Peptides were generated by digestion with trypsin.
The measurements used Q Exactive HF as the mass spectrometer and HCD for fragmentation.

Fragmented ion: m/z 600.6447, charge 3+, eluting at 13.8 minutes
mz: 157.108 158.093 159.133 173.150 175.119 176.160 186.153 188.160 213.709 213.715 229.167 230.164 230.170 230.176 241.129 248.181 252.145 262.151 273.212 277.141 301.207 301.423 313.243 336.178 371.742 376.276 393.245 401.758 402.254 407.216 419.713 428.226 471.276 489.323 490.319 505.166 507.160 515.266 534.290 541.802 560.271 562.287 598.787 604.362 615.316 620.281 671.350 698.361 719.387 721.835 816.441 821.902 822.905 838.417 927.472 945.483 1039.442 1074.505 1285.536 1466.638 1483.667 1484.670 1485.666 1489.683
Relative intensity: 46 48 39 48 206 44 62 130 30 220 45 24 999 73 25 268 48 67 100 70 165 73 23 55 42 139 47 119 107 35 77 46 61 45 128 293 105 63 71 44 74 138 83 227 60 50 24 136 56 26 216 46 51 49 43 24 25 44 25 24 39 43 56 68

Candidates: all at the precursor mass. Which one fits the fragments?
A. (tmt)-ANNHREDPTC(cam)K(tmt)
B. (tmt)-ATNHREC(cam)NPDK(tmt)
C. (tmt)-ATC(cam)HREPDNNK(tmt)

Candidate C. Match counts for b and y ions: 2 for A, 3 for B and 11 for C.

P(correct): 99%
Explained peaks: 230.170 = intact tag, 273.212 = a1, 301.207 = b1, 376.276 = y1, 402.254 = b2, 419.713 = b5-NH3²⁺, 428.226 = b5²⁺, 490.319 = y2, 534.290 = a3, 562.287 = b3, 598.787 = b8²⁺, 604.362 = y3, 719.387 = y4, 816.441 = y5, 838.417 = b5-NH3, 927.472 = y6-H2O, 945.483 = y6